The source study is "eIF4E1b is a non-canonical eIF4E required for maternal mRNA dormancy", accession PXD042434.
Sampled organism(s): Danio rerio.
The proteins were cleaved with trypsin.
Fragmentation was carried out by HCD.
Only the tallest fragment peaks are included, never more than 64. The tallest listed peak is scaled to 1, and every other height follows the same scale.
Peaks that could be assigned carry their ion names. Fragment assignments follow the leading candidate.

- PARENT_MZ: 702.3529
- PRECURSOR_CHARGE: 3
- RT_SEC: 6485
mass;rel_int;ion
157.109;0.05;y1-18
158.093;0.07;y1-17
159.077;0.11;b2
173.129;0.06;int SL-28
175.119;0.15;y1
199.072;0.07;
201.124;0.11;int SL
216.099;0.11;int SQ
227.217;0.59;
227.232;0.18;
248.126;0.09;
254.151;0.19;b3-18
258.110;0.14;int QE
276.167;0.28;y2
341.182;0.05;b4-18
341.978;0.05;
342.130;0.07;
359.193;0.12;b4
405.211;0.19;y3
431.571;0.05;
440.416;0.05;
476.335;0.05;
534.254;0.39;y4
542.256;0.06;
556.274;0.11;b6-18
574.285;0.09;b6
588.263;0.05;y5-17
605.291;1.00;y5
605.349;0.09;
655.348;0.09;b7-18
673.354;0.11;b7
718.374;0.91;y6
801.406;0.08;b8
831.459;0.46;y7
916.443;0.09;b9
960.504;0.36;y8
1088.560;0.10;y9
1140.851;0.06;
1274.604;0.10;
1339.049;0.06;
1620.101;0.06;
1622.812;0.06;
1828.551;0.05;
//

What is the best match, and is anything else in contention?
1) ASLSSQVQDTQELLAEETR, near certain, 99%

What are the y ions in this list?
y1, y2, y3, y4, y5, y6, y7, y8 and y9.

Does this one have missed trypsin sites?
No missed sites.

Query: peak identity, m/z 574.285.
The peak at m/z 574.285 is b6: the first 6 residues (ASLSSQ), charge 1+.